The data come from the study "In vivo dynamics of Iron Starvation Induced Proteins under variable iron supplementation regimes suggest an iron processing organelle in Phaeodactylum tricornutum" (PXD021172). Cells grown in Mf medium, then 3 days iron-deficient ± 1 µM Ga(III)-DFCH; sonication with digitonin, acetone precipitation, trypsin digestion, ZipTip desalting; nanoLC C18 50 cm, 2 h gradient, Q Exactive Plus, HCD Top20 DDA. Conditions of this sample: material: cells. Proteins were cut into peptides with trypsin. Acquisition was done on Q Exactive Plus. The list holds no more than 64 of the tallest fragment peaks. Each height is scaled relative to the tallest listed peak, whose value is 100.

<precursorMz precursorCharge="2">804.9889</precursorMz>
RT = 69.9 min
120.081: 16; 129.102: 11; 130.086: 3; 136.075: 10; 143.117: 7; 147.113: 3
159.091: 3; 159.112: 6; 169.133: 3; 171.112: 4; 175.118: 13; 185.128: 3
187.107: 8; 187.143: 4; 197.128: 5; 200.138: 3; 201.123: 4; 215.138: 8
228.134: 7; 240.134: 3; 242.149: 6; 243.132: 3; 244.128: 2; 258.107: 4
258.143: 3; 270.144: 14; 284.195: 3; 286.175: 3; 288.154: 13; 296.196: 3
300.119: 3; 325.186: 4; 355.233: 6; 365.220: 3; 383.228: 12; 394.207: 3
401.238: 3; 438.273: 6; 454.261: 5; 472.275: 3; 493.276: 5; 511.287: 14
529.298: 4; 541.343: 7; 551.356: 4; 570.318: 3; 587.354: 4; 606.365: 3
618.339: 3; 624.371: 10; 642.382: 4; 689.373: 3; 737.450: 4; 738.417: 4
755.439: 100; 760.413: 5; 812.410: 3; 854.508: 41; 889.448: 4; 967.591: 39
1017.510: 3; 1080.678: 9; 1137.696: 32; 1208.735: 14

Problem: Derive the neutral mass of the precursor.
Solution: M = (m/z − 1.00728) × 2 = 1607.963 Da.

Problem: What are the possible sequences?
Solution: SVTLAGLLVPAPTITR
Assignment confidence: 99%

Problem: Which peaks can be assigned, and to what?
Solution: 755.439 y(7); 854.508 y(8); 967.591 y(9); 1137.696 y(11); 270.144 b(3)-H2O; 511.287 b(6)-H2O; 1208.735 y(12); 288.154 b(3); 175.118 y(1); 383.228 b(4)-H2O; 624.371 b(7)-H2O; 1080.678 y(10); 215.138 internal TL; 187.107 b(2); 143.117 internal GL-CO; 159.112 a(2); 355.233 internal LAGL; 242.149 internal LAG; 454.261 b(5)-H2O; 197.128 internal VP; 187.143 internal TL-CO; 738.417 y(7)-NH3; 737.450 b(8)-H2O; 642.382 b(7); 171.112 internal GL; 529.298 b(6); 201.123 internal VT; 587.354 y(5); 169.133 internal VP-CO; 401.238 b(4); 286.175 internal TLA; 570.318 y(5)-NH3; 185.128 internal LA; 472.275 b(5); 284.195 internal GLL; 365.220 internal VPAP

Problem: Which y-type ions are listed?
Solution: y1, y5, y7, y8, y9, y10, y11 and y12.

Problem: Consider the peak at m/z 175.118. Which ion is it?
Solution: m/z 175.118 corresponds to y(1), i.e. the last residue (R), charge 1+.

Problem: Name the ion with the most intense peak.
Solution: m/z 755.439, ion y(7), the last 7 residues (PAPTITR), charge 1+.

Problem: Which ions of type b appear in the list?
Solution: b2, b3, b4, b5, b6 and b7.